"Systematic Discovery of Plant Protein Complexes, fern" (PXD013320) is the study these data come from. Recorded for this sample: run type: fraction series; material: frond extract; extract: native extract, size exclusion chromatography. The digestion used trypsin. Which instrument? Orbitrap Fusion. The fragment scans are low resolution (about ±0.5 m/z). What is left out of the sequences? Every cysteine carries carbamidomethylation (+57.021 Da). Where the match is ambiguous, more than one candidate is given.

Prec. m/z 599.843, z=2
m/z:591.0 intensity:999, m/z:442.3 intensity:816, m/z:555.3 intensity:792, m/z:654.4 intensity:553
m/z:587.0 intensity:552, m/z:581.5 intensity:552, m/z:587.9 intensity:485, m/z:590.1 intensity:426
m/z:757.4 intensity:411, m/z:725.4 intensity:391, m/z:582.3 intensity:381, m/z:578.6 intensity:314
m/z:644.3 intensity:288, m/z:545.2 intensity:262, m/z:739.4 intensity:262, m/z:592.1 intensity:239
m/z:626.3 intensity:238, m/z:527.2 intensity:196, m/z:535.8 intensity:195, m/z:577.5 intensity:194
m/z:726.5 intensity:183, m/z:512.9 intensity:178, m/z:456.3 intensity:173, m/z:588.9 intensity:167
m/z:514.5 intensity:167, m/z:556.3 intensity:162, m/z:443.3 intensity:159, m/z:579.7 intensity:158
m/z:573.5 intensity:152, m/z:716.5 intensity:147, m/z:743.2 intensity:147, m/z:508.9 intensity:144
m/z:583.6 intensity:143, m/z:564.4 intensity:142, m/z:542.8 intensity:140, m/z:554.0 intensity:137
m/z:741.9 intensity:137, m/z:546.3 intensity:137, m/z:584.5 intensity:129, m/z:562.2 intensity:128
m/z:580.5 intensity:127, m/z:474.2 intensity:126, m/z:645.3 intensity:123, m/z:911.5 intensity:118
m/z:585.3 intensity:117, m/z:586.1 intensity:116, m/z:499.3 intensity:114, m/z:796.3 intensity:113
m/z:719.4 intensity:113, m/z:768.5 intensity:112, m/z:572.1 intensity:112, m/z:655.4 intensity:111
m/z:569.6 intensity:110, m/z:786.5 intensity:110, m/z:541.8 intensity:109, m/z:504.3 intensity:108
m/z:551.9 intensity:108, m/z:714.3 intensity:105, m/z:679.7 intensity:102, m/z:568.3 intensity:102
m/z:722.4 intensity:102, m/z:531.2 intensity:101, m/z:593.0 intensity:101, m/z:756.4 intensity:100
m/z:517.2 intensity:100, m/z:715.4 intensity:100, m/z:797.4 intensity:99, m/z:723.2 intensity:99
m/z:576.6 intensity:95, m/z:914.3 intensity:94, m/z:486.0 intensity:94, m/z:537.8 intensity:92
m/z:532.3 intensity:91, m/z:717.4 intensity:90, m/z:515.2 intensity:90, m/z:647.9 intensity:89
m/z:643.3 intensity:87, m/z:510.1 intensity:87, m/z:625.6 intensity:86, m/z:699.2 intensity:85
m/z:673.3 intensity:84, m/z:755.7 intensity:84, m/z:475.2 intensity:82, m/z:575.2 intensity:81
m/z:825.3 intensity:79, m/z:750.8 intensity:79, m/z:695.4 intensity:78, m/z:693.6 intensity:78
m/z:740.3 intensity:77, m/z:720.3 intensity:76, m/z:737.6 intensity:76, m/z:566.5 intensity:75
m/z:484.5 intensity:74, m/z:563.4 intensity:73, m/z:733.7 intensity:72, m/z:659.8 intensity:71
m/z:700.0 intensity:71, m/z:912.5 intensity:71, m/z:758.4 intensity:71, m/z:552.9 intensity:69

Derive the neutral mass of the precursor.
1197.671 Da = 2 × (m/z − 1.00728).

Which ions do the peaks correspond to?
591.0 = precursor-H2O++ | 442.3 = y4 | 555.3 = y5 | 654.4 = y6 | 757.4 = b8 | 725.4 = y7 | 644.3 = b7 | 545.2 = b6 | 739.4 = b8-H2O | 626.3 = b7-H2O | 527.2 = b6-H2O | 726.5 = y7 isotope | 456.3 = b5-H2O or y9++ | 556.3 = y5 isotope | 443.3 = y4 isotope | 474.2 = b5 | 645.3 = b7 isotope | 911.5 = y9 | 655.4 = y6 isotope | 740.3 = b8-H2O isotope | 912.5 = y9 isotope | 758.4 = b8 isotope

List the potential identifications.
SSIDAAVIPAVR
Certainty: 99%
Also possible: nothing close

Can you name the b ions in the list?
b5, b6, b7 and b8.

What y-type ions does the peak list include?
y4, y5, y6, y7 and y9.

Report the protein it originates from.
Alanine--tRNA ligase (KP509_17G026800, A0A8T2SWV6), residues 792 to 803.

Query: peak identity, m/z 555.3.
That peak, m/z 555.3, is y5: the last 5 residues (IPAVR), charge 1+.